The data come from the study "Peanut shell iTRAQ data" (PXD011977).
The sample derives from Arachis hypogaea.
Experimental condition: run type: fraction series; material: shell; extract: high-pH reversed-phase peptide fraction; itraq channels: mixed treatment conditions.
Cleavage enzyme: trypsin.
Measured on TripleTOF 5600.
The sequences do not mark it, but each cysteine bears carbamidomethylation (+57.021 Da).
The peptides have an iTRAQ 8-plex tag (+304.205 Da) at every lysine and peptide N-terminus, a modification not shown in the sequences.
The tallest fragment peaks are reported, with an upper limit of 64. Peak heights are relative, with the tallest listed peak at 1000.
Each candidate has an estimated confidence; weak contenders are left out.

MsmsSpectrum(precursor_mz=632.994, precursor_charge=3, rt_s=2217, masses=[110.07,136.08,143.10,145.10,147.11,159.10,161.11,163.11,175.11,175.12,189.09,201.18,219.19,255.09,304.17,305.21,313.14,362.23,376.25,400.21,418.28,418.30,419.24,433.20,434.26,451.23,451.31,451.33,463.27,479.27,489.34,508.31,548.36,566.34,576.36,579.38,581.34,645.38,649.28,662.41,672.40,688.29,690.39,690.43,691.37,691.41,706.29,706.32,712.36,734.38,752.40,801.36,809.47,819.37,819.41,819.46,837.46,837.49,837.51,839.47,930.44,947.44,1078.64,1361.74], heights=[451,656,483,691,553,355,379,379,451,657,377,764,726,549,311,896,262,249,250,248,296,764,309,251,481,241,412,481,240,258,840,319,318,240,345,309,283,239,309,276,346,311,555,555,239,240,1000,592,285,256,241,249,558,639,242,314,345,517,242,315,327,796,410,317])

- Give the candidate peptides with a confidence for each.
  IASNFLQLGSEEER (very high)

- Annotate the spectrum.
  [(175.12, "y1"), (304.17, "y2"), (418.30, "b1"), (433.20, "y3"), (489.34, "b2"), (548.36, "a3"), (576.36, "b3"), (649.28, "y5"), (672.40, "b4-18"), (688.29, "y6-18"), (706.29, "y6"), (801.36, "y7-18"), (819.46, "b5-18"), (837.49, "b5"), (947.44, "y8"), (1078.64, "b7")]

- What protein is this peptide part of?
  BSD domain-containing protein (Ahy_A01g003342, A0A445ESZ7), residues 147 to 160 (not unique: other genes encoding it, 1).

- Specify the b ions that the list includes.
  b1, b2, b3, b5 and b7.